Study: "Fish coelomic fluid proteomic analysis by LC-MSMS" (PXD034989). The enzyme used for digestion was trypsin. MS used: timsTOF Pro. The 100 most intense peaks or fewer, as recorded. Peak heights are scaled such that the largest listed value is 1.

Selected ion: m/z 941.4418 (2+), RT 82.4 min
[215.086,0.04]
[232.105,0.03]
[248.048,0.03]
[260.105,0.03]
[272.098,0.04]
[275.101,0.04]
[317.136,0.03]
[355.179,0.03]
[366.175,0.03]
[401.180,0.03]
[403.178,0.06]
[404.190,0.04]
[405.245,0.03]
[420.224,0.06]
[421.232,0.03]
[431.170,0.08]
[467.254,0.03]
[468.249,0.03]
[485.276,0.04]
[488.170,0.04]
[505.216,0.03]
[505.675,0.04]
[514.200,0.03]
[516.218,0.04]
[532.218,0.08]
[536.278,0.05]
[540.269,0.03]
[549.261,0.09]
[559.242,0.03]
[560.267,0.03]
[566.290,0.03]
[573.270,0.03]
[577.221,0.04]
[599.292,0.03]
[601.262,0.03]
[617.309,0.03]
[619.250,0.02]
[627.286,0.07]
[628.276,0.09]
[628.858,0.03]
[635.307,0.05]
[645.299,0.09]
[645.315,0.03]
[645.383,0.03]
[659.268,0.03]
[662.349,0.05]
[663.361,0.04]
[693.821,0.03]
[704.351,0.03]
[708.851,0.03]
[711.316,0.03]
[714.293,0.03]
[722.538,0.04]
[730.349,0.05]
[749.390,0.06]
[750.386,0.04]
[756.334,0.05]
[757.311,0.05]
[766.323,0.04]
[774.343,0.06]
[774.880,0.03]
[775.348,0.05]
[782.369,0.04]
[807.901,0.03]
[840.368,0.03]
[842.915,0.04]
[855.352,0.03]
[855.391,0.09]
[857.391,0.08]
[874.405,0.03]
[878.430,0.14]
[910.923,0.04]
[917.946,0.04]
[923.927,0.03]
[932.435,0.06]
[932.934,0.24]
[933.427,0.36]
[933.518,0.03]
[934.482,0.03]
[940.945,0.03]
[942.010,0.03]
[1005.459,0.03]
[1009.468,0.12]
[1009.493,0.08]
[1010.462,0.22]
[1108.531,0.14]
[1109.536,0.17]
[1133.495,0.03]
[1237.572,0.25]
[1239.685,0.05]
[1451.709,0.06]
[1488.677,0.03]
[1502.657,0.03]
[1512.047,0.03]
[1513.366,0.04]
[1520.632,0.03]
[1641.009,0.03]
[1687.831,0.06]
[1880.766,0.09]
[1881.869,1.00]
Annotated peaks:
260.105,b2
420.224,y3
431.170,b4
514.200,b5-H2O
532.218,b5
549.261,y4
617.309,a6
627.286,b6-H2O
628.276,b6-NH3
645.299,b6
645.315,y5-NH3
662.349,y5
749.390,y6
756.334,b7-H2O
757.311,b7-NH3
774.343,b7
775.348,b7 isotope
855.391,b8-H2O
878.430,y7
932.435,p-H2O 2+
932.934,p-NH3 2+
933.427,p-NH3 2+ isotope
1009.468,y8
1108.531,y9
1109.536,y9 isotope
1133.495,b10
1237.572,y10
1451.709,y12
1881.869,p
Possible sequences:
- C[+57.0215]VGNTLEVMESLEC[+57.0215]LK (99%)
PTMs: carbamidomethylation on C1 and carbamidomethylation on C14; Theoretical neutral mass: 1880.8682 Da; Matched intensity: 57%; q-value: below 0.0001; Observed mass: 1880.869 Da